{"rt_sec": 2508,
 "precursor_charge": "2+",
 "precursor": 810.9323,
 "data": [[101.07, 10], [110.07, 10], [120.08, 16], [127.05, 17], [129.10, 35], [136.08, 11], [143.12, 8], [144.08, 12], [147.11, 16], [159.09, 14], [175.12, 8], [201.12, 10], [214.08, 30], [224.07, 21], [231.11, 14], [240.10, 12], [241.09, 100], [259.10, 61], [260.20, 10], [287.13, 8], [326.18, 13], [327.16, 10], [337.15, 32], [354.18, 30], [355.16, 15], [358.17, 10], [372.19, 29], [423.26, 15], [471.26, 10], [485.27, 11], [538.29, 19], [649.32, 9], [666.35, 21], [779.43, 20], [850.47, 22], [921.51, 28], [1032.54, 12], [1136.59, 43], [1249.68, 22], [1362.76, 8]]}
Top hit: [Carbamidomethyl]-NSLLSQAALQDYLK
ID confidence: 0.70
Competing matches: other, probability 0.30
Observed mass: 1619.850 Da
Annotated peaks: 147.11 [y1], 260.20 [y2], 423.26 [y3], 538.29 [y4], 666.35 [y5], 779.43 [y6], 850.47 [y7], 921.51 [y8], 1136.59 [y10], 1249.68 [y11], 1362.76 [y12], 259.10 [b2], 372.19 [b3], 485.27 [b4], 129.10 [y1-H2O], 649.32 [y5-NH3], 1032.54 [y9-NH3], 241.09 [b2-H2O], 354.18 [b3-H2O], 355.16 [b3-NH3], 144.08 [a1], 231.11 [a2], 201.12 [internal SL], 287.13 [internal SQA], 358.17 [internal SQAA], 101.07 [Imm-Q], 136.08 [Imm-Y]

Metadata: Source organism: Methylomonas sp. Proteolysis: trypsin. Instrument: Q Exactive Plus, HCD.